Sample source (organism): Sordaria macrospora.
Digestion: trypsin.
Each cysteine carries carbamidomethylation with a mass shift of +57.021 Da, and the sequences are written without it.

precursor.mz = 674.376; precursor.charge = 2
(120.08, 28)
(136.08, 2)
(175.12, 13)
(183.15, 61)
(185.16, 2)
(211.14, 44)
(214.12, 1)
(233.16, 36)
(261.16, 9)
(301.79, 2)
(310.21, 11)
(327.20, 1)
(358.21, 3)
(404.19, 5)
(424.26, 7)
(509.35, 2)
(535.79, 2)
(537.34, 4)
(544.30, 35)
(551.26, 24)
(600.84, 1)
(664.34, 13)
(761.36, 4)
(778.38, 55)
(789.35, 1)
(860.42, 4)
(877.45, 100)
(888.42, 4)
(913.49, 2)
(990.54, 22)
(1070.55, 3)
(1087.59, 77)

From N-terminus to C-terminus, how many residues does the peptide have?
Its length is 11 residues.

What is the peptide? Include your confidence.
FLPIVNLFNDR
Match probability: 0.99

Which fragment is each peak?
imm. F (120.08), y1 (175.12), internal-LP-28 (183.15), internal-LP (211.14), internal-VN (214.12), a2 (233.16), b2 (261.16), internal-PIV (310.21), internal-IVN (327.20), b3 (358.21), y3 (404.19), internal-PIVN (424.26), y9-17^2+ (535.79), internal-PIVNL (537.34), y9^2+ (544.30), y4 (551.26), y10^2+ (600.84), y5 (664.34), y6-17 (761.36), y6 (778.38), y7-17 (860.42), y7 (877.45), y8 (990.54), y9 (1087.59)

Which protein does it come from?
Nudix hydrolase domain-containing protein (SMACR_00549, A0A8S8ZXD2), residues 140 to 150.